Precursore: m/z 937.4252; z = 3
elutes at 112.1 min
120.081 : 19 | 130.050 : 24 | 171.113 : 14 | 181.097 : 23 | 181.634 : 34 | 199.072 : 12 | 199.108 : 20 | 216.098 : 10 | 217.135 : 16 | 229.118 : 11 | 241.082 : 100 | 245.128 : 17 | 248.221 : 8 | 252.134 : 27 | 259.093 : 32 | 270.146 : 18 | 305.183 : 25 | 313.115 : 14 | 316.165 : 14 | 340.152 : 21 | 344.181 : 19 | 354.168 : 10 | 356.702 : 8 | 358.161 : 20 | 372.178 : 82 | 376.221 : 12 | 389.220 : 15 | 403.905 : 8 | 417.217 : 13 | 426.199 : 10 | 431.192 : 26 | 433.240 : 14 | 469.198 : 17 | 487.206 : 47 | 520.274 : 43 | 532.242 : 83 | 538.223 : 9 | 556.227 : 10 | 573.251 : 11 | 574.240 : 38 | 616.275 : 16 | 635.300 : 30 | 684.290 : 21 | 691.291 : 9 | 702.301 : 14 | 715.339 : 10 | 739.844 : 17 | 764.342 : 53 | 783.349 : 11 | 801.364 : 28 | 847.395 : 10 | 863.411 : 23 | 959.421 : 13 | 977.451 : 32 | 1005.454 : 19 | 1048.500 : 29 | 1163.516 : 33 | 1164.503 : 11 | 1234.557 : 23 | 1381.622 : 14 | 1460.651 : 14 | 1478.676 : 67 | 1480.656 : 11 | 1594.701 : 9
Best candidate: [Acetyl]-SELDSQVPTAFDPFADANVEDSGAGTK 99%
Mods: acetylation on the N-terminus
Molecular formula: C120H180N30O48
Calculated monoisotopic mass: 2809.2566 Da
Precursor error: -1.0 ppm
Explained intensity: 87%
Cleavages seen: 20 of 26
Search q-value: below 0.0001
Protein's organism: Arabidopsis thaliana
Measured neutral mass: 2809.254 Da
Marked peaks: imm. F (120.081); b(1) (130.050); int PT-CO (171.113); int PT-H2O (181.097); int PT (199.108); int SQ (216.098); int PF-CO (217.135); int LD (229.118); b(2)-H2O (241.082); int PF (245.128); int PTA-H2O (252.134); b(2) (259.093); int PTA (270.146); y(3) (305.183); int PFA (316.165); int ELD-H2O (340.152); a(3) (344.181); b(3)-H2O (354.168); int ELD (358.161); b(3) (372.178); y(4) (376.221); int PTAF (417.217); int AFDP (431.192); y(5) (433.240); b(4)-H2O (469.198); b(4) (487.206); y(6) (520.274); int PTAFD (532.242); b(5)-H2O (556.227); y(12)-H2O++ (573.251); b(5) (574.240); int PFADAN (616.275); y(7) (635.300); b(6)-H2O (684.290); b(6) (702.301); y(15)++ (739.844); y(8) (764.342); b(7)-H2O (783.349); b(7) (801.364); y(9) (863.411); y(10) (977.451); y(20)++ (1005.454); y(11) (1048.500); y(12) (1163.516); y(13) (1234.557); y(14) (1381.622); y(15)-H2O (1460.651); y(15) (1478.676)

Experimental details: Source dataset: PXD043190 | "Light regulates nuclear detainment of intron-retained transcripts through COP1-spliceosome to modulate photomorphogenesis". Sample organism: Arabidopsis thaliana. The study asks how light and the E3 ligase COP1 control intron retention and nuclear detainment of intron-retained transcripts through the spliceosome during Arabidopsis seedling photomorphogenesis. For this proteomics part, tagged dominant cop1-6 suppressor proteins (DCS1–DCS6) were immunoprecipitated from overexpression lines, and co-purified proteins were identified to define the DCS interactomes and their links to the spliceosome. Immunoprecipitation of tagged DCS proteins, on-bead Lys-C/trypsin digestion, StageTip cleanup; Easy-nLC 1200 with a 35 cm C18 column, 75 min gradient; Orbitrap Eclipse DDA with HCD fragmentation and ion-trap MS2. Conditions of this sample: genotype: DCS1 overexpression (YFP tag); treatment: immunoprecipitation bait DCS1 (YFP tag). Enzymatic digestion was performed using trypsin. Precursor fragmentation: HCD.